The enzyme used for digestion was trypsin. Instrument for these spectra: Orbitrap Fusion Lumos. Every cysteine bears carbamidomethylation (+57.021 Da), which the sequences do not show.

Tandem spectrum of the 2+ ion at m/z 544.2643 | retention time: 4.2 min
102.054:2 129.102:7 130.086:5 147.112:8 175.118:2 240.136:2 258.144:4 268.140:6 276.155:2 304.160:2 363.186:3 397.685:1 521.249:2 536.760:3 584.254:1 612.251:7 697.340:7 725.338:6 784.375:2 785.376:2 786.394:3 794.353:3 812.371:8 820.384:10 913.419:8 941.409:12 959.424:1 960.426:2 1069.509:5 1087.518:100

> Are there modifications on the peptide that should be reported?
Yes, the peptide is modified: cyclisation to pyroglutamate on the N-terminus.

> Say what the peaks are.
102.054 E immonium, 129.102 y1-H2O, 130.086 y1-NH3, 147.112 y1, 258.144 y2-H2O, 268.140 b2, 276.155 y2, 363.186 y3, 397.685 b7-H2O^2, 612.251 b5, 697.340 a6, 725.338 b6, 784.375 a7, 794.353 b7-H2O, 812.371 b7, 820.384 y7, 913.419 a8, 941.409 b8, 1087.518 parent

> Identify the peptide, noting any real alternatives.
1) [Gln->pyro-Glu]-QRPSCLSEK 99%

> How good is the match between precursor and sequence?
The error is +1.2 ppm, given a calculated m/z of 544.2637.

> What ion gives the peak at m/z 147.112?
The identity of the m/z 147.112 peak is y1: the last residue (K), charge 1+.